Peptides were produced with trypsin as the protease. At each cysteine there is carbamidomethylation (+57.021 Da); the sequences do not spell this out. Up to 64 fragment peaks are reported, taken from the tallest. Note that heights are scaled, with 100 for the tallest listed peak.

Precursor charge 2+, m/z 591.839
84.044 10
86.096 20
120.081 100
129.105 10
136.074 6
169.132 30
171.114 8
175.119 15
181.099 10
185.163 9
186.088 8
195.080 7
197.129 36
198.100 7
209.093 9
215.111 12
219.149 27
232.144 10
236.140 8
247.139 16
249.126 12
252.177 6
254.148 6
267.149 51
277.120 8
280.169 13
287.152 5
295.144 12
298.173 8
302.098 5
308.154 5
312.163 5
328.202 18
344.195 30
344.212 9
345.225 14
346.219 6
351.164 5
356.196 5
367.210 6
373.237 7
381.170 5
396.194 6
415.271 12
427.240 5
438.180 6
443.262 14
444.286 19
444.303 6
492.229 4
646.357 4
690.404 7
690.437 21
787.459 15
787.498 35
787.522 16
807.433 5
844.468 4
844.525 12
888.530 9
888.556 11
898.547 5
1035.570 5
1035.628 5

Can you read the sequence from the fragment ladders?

Since the precursor at m/z 591.839 has charge 2+, its neutral mass is 1181.663 Da.

y ions: C-terminus first, starting mass water plus a proton (19.018):
y1 175.119: +156.101 = R
y2 232.144: +57.025 = G
y3 345.225: +113.081 = L/I
y4 444.286: +99.061 = V
y6 690.437: +246.151 = possibly F + V
y8 888.530: +198.093 = possibly P + T
How far from the last y ion to MH+? 294.14 = tentatively F + F

b ions, from the N-terminus, starting at a proton (1.007):
b2 295.144: +294.137 = tentatively F + F
b3 396.194: +101.050 = T

Given the precursor mass, the b ion at 396.194 and the y ion at 690.437 break bonds that are 97.05 apart: P

Combined: [294.137]TP[246.151]VLGR. These steps give only the mass of each gap. Read L as L or I.

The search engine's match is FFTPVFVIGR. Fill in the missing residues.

FF accounts for the 294.137 gap (calc. 294.137).
VF accounts for the 246.151 gap (calc. 246.137).
Peptide mass: 1181.660 Da (calculated).

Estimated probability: 0.99
Marked peaks: 120.081 = F immonium, 267.149 = a_2, 344.195 = internal PVF, 690.437 = y_6, 86.096 = L/I immonium, 444.286 = y_4, 328.202 = y_3-NH3, 175.119 = y_1, 345.225 = y_3, 295.144 = b_2, 215.111 = y_2-NH3, 232.144 = y_2, 888.530 = y_8, 396.194 = b_3